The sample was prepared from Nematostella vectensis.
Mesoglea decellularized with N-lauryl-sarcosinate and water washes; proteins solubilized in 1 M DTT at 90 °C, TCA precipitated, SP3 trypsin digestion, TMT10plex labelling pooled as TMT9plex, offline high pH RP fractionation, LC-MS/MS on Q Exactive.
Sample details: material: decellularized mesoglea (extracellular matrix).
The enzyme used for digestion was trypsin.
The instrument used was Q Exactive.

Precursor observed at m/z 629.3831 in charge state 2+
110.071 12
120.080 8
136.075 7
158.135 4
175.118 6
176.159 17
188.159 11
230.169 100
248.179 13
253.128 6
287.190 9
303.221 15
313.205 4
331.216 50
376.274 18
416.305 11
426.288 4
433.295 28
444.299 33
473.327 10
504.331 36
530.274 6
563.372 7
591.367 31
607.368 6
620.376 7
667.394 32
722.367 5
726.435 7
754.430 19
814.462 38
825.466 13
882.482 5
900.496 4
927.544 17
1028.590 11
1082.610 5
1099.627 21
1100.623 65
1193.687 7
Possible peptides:
* (tmt)-TIFYAGK(tmt)	0.99
Modifications: a TMT 6/10/11-plex tag on the N-terminus and a TMT 6/10/11-plex tag on K7
Theoretical neutral mass: 1256.7535 Da
Explained intensity: 68%
Bond coverage: 6 of 6
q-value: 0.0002
Measured neutral mass: 1256.752 Da
What each peak is: 376.274: y1; 433.295: y2; 504.331: y3; 667.394: y4; 814.462: y5; 927.544: y6; 331.216: b1; 444.299: b2; 591.367: b3; 754.430: b4; 825.466: b5; 882.482: b6; 426.288: b2-H2O; 303.221: a1; 416.305: a2; 563.372: a3; 726.435: a4; 620.376: p-H2O 2+; 120.080: imm(F); 136.075: imm(Y); 230.169: tag ion